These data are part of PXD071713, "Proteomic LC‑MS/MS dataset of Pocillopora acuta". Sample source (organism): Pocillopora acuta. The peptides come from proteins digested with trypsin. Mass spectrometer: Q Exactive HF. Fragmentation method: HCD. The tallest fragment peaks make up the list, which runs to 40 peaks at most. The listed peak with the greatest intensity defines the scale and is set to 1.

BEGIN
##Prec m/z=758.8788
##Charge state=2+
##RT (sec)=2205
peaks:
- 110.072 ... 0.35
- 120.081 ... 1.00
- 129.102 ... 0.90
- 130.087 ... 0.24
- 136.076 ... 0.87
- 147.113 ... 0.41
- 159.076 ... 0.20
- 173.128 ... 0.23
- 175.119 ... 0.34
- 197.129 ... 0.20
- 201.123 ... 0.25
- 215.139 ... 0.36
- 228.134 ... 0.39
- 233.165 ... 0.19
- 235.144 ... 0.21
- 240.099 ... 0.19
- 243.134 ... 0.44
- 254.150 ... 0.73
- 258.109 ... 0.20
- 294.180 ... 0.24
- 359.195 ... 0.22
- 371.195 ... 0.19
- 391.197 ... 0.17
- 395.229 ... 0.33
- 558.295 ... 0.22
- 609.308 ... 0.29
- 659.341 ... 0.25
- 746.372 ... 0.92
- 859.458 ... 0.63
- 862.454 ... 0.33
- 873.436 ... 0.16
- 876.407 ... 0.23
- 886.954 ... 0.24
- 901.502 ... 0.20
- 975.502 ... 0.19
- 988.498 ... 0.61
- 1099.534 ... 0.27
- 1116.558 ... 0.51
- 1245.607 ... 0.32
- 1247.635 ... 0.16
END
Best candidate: GTLEQEISTYTFK
Probability: 99%
Other possibilities: n/a
PTMs: none | Formula: C68H105N15O24 | Calculated monoisotopic mass: 1515.7457 Da | Precursor error: -1.7 ppm | Intensity explained: 75% | Backbone bonds with an ion: 11 of 12 | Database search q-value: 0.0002 | Residues the ladder does not order: G1-T2
Fragment matches: F immonium at 120.081; y6 at 746.372; y1-H2O at 129.102; Y immonium at 136.076; b3-H2O at 254.150; y7 at 859.458; y8 at 988.498; y9 at 1116.558; int LE at 243.134; y1 at 147.113; int TL at 215.139; y3 at 395.229; y10 at 1245.607; y9-NH3 at 1099.534; y5 at 659.341; int IS at 201.123; y1-NH3 at 130.087; y2 at 294.180; int IS-CO at 173.128; y4 at 558.295; int TL-H2O at 197.129; int EQ at 258.109; b2 at 159.076; int EQ-H2O at 240.099; int LEQ at 371.195